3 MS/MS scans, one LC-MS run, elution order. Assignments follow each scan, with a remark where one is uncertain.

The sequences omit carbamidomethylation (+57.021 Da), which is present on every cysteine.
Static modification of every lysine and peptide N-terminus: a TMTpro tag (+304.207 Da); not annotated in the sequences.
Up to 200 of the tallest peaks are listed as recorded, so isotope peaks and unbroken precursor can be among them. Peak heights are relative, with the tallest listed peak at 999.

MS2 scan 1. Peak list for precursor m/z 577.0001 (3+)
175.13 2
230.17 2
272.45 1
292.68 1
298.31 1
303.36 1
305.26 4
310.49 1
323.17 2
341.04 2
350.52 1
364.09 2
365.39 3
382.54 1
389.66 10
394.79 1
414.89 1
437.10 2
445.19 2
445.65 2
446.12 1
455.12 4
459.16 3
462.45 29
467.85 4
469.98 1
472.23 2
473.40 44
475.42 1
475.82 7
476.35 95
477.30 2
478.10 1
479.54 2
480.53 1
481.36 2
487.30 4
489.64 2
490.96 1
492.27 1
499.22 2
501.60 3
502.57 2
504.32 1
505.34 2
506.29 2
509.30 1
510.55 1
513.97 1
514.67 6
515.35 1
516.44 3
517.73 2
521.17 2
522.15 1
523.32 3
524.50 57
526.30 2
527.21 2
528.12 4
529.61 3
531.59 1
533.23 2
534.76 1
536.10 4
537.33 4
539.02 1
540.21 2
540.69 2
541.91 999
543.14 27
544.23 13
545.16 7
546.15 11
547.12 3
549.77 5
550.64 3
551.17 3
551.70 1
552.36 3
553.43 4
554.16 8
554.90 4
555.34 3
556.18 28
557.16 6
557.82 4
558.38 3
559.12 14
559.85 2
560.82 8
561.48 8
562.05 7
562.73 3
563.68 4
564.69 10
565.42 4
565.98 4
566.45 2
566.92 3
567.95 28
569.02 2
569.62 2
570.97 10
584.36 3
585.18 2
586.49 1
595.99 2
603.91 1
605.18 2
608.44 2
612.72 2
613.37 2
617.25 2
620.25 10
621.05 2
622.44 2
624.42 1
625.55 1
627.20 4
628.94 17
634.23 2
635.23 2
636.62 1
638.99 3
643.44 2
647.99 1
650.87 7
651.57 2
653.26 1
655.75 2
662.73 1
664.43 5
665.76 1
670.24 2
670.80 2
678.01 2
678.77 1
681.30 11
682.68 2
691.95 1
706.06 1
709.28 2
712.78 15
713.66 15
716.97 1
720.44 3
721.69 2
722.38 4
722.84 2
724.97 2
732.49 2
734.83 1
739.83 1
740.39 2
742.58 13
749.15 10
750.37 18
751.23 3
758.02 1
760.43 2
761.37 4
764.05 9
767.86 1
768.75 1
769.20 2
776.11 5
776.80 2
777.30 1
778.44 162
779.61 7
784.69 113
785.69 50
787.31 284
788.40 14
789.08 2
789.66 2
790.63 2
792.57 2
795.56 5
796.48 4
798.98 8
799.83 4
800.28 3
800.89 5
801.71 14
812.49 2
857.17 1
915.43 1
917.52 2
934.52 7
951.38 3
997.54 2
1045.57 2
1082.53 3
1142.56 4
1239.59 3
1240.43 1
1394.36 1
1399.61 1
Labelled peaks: b(2) +PA at 473.40, b(6)^2 at 476.35
Match: PAPPQRPPPPSGAR
Confidence: 70%

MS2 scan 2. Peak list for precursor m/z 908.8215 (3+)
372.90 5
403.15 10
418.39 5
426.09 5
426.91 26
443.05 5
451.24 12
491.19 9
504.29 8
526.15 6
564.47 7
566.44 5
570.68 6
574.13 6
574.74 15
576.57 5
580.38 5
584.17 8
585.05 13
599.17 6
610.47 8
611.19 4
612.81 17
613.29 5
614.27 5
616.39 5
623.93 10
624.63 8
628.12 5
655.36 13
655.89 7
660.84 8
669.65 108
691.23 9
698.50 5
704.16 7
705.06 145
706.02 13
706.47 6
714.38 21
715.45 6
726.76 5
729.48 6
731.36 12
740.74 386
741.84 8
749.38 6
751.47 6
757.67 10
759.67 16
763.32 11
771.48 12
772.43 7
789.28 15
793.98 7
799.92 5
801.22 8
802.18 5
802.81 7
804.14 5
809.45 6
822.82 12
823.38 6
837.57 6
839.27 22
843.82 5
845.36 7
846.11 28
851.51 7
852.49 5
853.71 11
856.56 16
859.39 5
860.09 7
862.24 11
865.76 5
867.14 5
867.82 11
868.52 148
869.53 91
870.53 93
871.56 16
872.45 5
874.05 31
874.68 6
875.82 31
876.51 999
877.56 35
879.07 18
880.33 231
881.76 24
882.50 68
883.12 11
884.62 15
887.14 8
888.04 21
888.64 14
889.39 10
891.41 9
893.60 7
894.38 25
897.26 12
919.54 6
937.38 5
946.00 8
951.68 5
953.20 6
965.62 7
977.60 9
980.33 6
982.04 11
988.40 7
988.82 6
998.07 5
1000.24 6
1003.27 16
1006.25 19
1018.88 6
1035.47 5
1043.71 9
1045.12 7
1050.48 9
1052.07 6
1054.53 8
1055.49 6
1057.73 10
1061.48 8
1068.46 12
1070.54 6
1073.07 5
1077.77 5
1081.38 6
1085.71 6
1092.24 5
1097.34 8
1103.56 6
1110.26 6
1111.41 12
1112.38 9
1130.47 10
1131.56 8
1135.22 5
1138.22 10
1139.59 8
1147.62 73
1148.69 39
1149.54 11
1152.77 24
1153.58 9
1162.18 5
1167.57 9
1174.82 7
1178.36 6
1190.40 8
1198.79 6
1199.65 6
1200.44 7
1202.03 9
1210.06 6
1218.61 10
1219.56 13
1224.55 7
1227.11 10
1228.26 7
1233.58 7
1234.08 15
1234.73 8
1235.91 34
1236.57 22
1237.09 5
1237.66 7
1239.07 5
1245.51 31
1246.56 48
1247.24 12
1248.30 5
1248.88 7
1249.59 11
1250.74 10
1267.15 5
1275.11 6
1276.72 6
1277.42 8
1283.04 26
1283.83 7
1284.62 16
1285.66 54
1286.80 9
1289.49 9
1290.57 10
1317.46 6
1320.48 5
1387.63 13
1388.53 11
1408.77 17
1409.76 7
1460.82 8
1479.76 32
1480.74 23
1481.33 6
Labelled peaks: y(6) at 714.38, y(8) +PG at 868.52, y(11) +PIS[+79.9663] at 1245.51, b(2)^2 +KD at 426.91, b(6)^2 at 669.65, b(7)^2 +A at 705.06, b(8) +A at 1479.76, b(8)^2 at 740.74, y(11)-H3PO4 at 1147.62, y(17)-H3PO4^2 at 888.04, b(11)-H3PO4^2 at 880.33, b(16)-H2O^2 at 1152.77, parent-H3PO4^3 at 876.51, y(6)+i at 715.45, y(8)+i at 869.53, b(8)+i at 1480.74
Match: KDEWGLAAPIS[+79.9663]PGPLTPMR
Confidence: 98%
Modifications: phosphorylation on S11
Chemical formula: C108[13C]14H197N26[15N]4O35PS

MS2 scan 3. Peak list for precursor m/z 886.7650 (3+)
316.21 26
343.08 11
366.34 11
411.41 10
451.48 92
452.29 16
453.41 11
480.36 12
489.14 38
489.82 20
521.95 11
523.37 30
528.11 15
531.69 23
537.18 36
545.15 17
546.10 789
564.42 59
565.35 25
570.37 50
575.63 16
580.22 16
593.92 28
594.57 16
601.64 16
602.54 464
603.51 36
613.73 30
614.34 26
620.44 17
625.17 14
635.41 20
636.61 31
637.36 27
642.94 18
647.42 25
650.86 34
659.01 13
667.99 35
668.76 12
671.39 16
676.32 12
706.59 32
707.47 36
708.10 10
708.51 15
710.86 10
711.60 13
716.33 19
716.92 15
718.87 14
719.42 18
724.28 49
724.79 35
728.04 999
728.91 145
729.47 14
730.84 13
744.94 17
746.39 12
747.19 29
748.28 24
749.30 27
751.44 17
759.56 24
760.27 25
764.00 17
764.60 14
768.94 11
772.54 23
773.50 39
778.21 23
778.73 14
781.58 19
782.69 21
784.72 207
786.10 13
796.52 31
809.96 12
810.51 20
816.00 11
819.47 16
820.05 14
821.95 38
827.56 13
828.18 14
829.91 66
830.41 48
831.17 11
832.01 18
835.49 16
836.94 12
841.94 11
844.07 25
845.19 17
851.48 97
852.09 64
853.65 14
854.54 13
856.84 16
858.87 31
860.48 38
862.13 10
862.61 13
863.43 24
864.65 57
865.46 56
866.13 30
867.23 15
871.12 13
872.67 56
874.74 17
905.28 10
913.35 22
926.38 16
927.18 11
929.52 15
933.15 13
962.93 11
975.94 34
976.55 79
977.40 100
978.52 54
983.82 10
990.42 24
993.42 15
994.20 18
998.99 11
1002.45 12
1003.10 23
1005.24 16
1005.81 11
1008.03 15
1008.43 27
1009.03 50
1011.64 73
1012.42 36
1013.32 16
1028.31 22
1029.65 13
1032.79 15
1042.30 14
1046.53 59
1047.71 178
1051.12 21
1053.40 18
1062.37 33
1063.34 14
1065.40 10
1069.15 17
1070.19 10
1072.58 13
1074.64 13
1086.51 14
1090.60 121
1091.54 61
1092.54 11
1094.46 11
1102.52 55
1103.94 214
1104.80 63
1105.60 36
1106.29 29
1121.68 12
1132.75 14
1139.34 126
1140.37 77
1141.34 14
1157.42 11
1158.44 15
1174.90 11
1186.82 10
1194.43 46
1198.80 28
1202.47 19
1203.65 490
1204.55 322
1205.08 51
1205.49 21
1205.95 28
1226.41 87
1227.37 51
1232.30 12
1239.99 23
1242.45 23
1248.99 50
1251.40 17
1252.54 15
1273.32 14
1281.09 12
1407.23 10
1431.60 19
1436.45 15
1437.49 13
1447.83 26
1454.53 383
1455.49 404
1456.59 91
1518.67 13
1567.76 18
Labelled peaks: y(7) at 913.35, y(9) +PE at 1139.34, y(10) +S at 1226.41, y(10)^2 at 613.73, y(12) +PM at 1454.53, y(12)^2 at 728.04, y(13)^2 +L at 784.72, b(2) +LQ at 546.10, b(3) +T at 647.42, b(5) +TD at 863.43, b(6) +N at 977.40, b(7) +L at 1090.60, b(8) +L at 1203.65, b(8)^2 at 602.54, y(18)-H2O^2 or y(18)-NH3^2 at 1047.71, b(6)+i at 978.52, b(7)+i at 1091.54, y(9)+i at 1140.37, b(8)+i at 1204.55, y(10)+i at 1227.37, y(12)+i at 1455.49
Match: LQTTDNLLPMSPEEFDEMSR picked at isotope +1
Confidence: 99%
Modifications: only the fixed ones
Chemical formula: C107[13C]7H182N26[15N]2O40S2
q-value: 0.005

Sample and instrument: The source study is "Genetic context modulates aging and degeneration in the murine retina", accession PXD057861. Material from Mus musculus was analysed. Proteomics part of a multi-omics study of retinal aging across nine genetically diverse mouse strains (C57BL/6J, 129S1/SvImJ, NZO/HlLtJ, WSB/EiJ, CAST/EiJ, PWK/PhJ, NOD/ShiLtJ, A/J, BALB/cJ) at 4, 12 and 18+ months in both sexes. Retinal samples were randomized into TMTpro 16-plex multiplexes with a pooled carrier channel, so each run mixes strains and ages. Conditions of this sample: material: retina; mixed conditions: nine mouse strains at 4, 12 and 18 months, both sexes, plus pooled carrier channel. Digestion protease: trypsin. The mass spectrometer used was Orbitrap Eclipse, with CID as the fragmentation method. Fragments were measured at unit resolution, so match them within 0.5 m/z.